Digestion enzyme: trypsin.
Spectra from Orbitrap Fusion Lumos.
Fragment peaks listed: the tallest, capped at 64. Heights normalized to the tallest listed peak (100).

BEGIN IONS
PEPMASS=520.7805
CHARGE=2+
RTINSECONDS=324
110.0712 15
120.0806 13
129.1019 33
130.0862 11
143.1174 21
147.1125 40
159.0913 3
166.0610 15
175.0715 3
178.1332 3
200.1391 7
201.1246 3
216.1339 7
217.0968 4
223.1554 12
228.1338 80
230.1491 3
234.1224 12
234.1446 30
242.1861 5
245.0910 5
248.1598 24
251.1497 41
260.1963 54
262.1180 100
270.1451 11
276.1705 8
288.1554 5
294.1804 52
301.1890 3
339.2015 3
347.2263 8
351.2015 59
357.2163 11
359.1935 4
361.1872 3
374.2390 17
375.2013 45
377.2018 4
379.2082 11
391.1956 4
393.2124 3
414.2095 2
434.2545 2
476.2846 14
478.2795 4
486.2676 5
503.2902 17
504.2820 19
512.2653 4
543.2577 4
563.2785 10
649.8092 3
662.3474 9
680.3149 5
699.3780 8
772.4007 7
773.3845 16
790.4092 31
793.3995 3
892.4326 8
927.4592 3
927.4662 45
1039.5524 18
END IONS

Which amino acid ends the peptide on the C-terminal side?
K (lysine).

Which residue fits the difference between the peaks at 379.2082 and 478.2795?
Measured gap 99.0713 versus residue mass 99.0684: a match to valine (V).

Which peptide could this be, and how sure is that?
LHQVWETK
Confidence in the match: near certain, 99%

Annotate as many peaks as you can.
147.1125 y1
248.1598 y2
377.2018 y3
563.2785 y4
662.3474 y5
790.4092 y6
927.4662 y7
251.1497 b2
379.2082 b3
478.2795 b4
793.3995 b6
129.1019 y1-H2O
130.0862 y1-NH3
230.1491 y2-H2O
359.1935 y3-H2O
772.4007 y6-H2O
773.3845 y6-NH3
223.1554 a2
512.2653 parent-NH3^2
414.2095 int QVW
543.2577 int QVWE
110.0712 immonium H
159.0913 immonium W